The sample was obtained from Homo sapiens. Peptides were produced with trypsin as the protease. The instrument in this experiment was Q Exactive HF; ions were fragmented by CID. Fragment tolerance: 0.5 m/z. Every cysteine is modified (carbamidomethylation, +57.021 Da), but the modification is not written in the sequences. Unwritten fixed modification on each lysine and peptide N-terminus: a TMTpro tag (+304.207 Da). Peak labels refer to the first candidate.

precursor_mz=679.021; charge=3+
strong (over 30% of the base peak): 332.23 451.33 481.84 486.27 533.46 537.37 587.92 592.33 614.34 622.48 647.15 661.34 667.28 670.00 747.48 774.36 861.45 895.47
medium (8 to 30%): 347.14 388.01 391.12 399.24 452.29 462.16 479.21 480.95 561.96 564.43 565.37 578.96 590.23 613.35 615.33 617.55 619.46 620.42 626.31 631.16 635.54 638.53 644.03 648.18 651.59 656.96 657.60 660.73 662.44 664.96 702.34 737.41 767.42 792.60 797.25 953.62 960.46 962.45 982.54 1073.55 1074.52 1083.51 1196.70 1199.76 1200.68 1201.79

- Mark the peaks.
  {"451.33": "y1 +K", "614.34": "y2 +Y", "774.36": "y3 +C", "861.45": "y4 +S", "962.45": "y5 +T", "481.84": "y5 2+", "479.21": "b2 +SS", "960.46": "b6", "480.95": "b6 2+", "1073.55": "b7 +I", "537.37": "b7 2+", "587.92": "b8 2+ +T", "578.96": "b8-H2O 2+", "622.48": "b9-H2O 2+", "702.34": "b10-H2O 2+", "452.29": "y1 M+1", "615.33": "y2 M+1", "1074.52": "b7 M+1"}

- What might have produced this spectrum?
  SSNFGYITSCYK (prob. 0.99)

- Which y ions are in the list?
  y1, y2, y3, y4 and y5.

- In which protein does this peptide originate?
  PAN2-PAN3 deadenylation complex subunit PAN3 (PAN3, Q58A45), residues 497 to 508.

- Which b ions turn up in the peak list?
  b2, b6, b7 and b8.